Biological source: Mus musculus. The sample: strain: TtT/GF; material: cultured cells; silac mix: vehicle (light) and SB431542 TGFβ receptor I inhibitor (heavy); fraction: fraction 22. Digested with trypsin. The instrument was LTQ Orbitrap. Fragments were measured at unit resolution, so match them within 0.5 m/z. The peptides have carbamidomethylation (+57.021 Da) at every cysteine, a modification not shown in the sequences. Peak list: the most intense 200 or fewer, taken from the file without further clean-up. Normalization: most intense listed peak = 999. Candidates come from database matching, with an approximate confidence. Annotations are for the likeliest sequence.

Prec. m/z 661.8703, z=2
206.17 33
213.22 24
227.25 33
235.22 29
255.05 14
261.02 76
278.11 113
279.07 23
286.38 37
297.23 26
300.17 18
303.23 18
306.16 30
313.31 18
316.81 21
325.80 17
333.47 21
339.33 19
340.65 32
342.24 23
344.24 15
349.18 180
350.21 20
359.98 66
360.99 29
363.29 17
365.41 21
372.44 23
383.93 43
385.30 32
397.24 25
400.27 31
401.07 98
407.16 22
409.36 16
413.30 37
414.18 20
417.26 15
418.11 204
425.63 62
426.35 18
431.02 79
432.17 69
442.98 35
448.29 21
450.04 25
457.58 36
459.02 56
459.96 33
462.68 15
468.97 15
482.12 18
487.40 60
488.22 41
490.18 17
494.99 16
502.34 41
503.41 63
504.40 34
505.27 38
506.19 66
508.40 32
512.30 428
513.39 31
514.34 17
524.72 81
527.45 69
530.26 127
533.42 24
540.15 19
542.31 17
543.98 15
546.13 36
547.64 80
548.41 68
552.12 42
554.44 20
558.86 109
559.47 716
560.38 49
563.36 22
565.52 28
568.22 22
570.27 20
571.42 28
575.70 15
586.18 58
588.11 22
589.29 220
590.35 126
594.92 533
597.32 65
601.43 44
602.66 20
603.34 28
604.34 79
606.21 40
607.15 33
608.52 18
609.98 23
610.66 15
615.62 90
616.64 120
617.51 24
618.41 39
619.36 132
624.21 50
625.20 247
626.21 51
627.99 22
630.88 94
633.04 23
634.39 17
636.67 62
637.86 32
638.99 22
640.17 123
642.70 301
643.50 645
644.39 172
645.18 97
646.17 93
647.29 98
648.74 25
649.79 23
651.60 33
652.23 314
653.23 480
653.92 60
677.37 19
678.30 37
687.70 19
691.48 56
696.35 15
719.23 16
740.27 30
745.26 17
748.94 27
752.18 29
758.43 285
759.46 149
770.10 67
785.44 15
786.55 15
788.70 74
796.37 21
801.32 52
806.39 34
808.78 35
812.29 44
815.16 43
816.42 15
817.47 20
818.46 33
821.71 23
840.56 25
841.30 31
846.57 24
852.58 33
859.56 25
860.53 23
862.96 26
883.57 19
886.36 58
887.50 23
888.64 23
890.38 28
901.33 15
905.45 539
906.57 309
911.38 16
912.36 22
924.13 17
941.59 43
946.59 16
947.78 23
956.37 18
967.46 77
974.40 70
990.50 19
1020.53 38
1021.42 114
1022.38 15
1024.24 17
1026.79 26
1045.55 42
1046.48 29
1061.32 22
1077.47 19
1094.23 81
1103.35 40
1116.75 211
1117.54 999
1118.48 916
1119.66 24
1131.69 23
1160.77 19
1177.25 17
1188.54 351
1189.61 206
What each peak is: y2 +PR[Label:13C(6)] = 278.11, y3 +A = 349.18, y4 +Y = 512.30, y6 +VF = 758.43, y7 +F = 905.45, y8 +D = 1020.53, y9 +P = 1117.54, y9²⁺ = 559.47, y10 +A = 1188.54, y10²⁺ = 594.92, b2 +K[Label:13C(6)]A = 206.17, b4 +PD = 418.11, b8 = 974.40, b9 +A = 1045.55, b4-H2O = 400.27, b4-NH3 = 401.07, b6-NH3 = 647.29, p-H2O²⁺ = 653.23, y3+i = 350.21, y4+i = 513.39, y6+i = 759.46, y7+i = 906.57, b9+i = 1046.48, y10+i = 1189.61
Putative IDs:
1) K[Label:13C(6)]APDFVFYAPR[Label:13C(6)] (confidence 99%)
Modifications: a heavy SILAC label on K1 and a heavy SILAC label on R11
Molecular formula: C52[13C]12H91N15O15
Precursor error: +2.9 ppm
Bonds covered: 8 of 10
Residues whose order the peaks leave open: V6-F7, P10-R11